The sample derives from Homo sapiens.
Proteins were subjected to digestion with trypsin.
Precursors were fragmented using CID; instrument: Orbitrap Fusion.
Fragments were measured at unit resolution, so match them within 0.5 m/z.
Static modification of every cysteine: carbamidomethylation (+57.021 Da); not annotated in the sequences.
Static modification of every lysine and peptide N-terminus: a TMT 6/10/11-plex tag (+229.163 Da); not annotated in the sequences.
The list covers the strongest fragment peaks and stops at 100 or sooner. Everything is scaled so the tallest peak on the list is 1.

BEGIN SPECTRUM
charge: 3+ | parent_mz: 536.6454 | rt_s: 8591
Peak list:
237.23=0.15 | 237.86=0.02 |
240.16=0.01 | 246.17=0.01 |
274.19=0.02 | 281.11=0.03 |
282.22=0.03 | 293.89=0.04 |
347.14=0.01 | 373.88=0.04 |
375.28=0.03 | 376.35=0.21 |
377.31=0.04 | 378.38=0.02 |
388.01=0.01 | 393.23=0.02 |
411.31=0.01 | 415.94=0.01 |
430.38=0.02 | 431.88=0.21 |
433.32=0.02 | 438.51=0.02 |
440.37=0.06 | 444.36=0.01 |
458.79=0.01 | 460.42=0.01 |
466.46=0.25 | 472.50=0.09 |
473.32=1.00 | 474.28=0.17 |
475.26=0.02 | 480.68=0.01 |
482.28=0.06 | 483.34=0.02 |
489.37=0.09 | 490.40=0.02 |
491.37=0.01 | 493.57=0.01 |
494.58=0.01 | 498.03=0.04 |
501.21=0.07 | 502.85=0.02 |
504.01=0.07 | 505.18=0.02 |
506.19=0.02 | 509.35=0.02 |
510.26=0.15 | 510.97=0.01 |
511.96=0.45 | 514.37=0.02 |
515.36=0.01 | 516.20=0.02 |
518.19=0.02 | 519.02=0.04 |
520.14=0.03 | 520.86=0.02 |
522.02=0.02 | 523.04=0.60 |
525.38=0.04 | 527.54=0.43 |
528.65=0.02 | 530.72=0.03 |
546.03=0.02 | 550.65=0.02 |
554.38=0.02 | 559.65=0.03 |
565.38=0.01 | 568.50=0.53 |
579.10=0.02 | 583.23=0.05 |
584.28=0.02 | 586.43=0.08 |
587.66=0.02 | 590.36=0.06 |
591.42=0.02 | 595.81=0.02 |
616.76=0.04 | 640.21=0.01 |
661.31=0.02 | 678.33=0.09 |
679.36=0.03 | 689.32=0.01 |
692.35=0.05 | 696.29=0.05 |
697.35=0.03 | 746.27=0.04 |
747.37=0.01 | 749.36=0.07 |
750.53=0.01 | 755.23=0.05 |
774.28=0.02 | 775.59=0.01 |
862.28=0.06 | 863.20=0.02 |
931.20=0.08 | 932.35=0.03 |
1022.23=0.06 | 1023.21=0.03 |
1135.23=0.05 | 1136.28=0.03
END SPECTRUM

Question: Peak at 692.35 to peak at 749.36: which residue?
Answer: Spacing 57.01 -> glycine (G), residue mass 57.02.

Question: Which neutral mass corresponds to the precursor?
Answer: That works out to 1606.914 Da: (m/z − 1.00728) × 3.

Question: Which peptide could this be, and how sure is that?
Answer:
- DAYIGLCLPK (99%)

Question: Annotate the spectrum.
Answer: 473.32 [y2], 568.50 [b8++], 511.96 [b7++], 376.35 [y1], 431.88 [b6++], 474.28 [y2 iso1], 237.23 [y2++], 586.43 [y3], 749.36 [b5], 692.35 [b4], 746.27 [y4], 616.76 [b9++], 377.31 [y1 iso1], 375.28 [b5++], 747.37 [y4 iso1], 750.53 [b5 iso1]

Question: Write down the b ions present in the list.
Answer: b4, b5, b6, b7, b8 and b9.

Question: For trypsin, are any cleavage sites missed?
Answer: Missed cleavages: none.